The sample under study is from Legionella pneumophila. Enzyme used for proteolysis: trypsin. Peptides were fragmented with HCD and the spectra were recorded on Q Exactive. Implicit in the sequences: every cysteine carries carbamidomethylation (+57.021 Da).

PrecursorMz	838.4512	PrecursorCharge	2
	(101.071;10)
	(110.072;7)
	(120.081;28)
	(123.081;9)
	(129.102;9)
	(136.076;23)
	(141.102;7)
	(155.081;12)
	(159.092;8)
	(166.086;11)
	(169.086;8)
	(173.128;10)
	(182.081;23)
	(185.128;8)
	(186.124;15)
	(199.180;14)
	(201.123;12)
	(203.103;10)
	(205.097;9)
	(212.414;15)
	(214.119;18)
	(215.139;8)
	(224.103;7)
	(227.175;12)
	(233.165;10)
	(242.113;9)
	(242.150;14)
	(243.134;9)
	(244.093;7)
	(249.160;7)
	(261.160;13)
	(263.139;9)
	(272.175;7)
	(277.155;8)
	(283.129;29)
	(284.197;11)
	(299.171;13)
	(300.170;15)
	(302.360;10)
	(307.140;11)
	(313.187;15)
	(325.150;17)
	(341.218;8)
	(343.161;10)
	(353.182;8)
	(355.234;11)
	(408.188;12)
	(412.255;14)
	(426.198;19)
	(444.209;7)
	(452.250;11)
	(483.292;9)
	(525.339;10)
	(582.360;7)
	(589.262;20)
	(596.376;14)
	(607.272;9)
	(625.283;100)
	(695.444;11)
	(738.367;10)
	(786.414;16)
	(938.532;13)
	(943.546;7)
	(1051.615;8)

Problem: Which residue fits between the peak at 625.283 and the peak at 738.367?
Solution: The peaks are 113.084 apart, matching leucine or isoleucine (L/I) with residue mass 113.084.

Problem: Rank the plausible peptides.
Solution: LIQGLAVGGELPGSTTY - firm, 99%

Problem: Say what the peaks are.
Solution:
101.07: Q immonium
136.08: Y immonium
182.08: y(1)
199.18: a(2)
214.12: internal VGG
224.10: internal PGS-H2O
227.18: b(2)
242.11: internal PGS
242.15: internal GLA
244.09: internal GGE
283.13: y(2)
284.20: internal LAV
299.17: internal IQG
341.22: internal GLAV
343.16: internal VGGE
355.23: b(3)
412.26: b(4)
444.21: internal PGSTT
525.34: b(5)
596.38: b(6)
607.27: y(6)-H2O
625.28: y(6)
695.44: b(7)
738.37: y(7)
938.53: b(10)
1051.62: b(11)

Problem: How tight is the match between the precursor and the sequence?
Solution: Taking 838.4487 as the calculated m/z, the error equals +3.0 ppm.

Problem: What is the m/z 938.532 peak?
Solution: m/z 938.532 corresponds to b(10), i.e. the first 10 residues (LIQGLAVGGE), charge 1+.

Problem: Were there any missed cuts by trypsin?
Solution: No site was missed.